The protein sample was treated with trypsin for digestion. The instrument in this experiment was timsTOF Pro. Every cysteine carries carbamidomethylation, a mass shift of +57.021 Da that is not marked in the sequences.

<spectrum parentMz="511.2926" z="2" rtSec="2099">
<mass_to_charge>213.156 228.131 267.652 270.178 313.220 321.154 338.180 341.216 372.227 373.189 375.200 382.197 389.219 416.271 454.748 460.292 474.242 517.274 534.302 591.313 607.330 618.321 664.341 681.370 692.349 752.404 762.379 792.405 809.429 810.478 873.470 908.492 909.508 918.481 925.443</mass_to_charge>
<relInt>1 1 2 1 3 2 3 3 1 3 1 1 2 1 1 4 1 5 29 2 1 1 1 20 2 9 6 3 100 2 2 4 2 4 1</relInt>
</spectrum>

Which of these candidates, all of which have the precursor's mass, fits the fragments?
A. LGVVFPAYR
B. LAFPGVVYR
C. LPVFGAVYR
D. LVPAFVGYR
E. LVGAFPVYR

The answer is E. Matched fragment ions of the b and y series: 5 for A, 3 for B, 3 for C, 5 for D and 11 for E.

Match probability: 99%
Assignments:
b2	213.156
VGA internal	228.131
y4++	267.652
b3	270.178
a4	313.220
y2-NH3	321.154
y2	338.180
b4	341.216
VGAF internal	375.200
y8++	454.748
y4-NH3	517.274
y4	534.302
y5-NH3	664.341
y5	681.370
y6	752.404
y7-NH3	792.405
y7	809.429
y8	908.492